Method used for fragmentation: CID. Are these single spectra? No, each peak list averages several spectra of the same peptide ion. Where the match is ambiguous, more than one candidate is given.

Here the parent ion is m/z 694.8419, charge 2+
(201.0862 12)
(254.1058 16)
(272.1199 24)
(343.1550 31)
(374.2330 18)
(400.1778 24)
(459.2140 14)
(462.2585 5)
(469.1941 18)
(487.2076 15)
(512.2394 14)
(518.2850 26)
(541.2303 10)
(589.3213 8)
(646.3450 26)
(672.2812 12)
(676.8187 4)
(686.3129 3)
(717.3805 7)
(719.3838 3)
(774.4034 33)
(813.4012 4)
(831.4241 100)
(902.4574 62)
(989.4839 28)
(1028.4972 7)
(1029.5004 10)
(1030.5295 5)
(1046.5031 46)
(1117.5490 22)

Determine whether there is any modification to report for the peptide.
Yes (acetylation on the N-terminus).

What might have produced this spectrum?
{"(ac)-ASAAGSAGGAGAGSGGLK": "99%"}

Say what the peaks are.
201.0862 (b2) | 254.1058 (b3-H2O) | 272.1199 (b3) | 343.1550 (b4) | 374.2330 (y4) | 400.1778 (b5) | 459.2140 (a6) | 469.1941 (b6-H2O) | 487.2076 (b6) | 518.2850 (y6) | 589.3213 (y7) | 646.3450 (y8) | 672.2812 (b9) | 686.3129 (precursor-NH3^2+) | 717.3805 (y9) | 774.4034 (y10) | 813.4012 (y11-H2O) | 831.4241 (y11) | 902.4574 (y12) | 989.4839 (y13) | 1028.4972 (y14-H2O) | 1029.5004 (y14-NH3) | 1046.5031 (y14) | 1117.5490 (y15)

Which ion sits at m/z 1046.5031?
mz=1046.5031; ion=y14; description=the last 14 residues (GSAGGAGAGSGGLK), charge 1+

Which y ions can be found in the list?
y4, y6, y7, y8, y9, y10, y11, y12, y13, y14 and y15.

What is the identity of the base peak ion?
The ion observed at m/z 831.4241 is y11. It represents the last 11 residues (GGAGAGSGGLK), charge 1+.

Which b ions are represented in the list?
b2, b3, b4, b5, b6 and b9.